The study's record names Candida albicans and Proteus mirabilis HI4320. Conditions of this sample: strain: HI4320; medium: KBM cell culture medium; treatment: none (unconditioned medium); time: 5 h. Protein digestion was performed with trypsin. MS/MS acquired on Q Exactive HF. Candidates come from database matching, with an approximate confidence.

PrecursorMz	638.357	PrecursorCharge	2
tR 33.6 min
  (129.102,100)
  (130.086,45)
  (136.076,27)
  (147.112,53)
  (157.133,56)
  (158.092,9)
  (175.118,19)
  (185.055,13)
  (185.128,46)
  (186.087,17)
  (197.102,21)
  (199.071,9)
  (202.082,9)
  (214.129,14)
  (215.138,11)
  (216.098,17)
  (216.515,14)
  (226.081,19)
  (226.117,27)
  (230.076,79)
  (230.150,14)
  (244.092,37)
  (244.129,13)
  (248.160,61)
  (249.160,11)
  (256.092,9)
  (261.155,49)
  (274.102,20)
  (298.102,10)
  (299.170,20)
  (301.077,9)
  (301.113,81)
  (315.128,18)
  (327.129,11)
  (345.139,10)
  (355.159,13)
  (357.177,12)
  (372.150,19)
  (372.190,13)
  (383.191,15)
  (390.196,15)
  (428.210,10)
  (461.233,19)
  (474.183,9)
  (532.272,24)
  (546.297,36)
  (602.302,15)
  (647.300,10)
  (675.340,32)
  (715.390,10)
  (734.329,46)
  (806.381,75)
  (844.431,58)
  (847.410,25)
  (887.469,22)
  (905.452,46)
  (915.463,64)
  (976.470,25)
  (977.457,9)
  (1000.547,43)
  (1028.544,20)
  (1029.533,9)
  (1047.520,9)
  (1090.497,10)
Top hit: GRPQYIEAITK
Confidence: secure
Other candidates: none close
PTMs: none | Elemental formula: C57H94N16O17 | Calculated monoisotopic mass: 1274.6983 Da | Share of listed intensity explained: 34% | Cleavages seen: 7 of 10 | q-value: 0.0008 | Source protein: DNA translocase FtsK (ftsK, B4EV90) | Protein positions: 1173-1183 | Neutral mass: 1274.699 Da | Order taken from the database: G1-R2, P3-Y5
Labelled peaks:
129.10: y1-H2O
130.09: y1-NH3
136.08: imm(Y)
147.11: y1
197.10: b2-NH3
214.13: b2
230.15: y2-H2O
248.16: y2
602.30: b5
715.39: b6
844.43: b7
887.47: a8
915.46: b8
1000.55: a9
1028.54: b9
Another precursor seems to contribute: DNAAVMEGSVAGR/2 at m/z 638.80, with y1 175.12, b2 230.08, b3 301.11, b4 372.15, y6 546.30, y7 675.34, y8 806.38, y9 905.45, y11 1047.52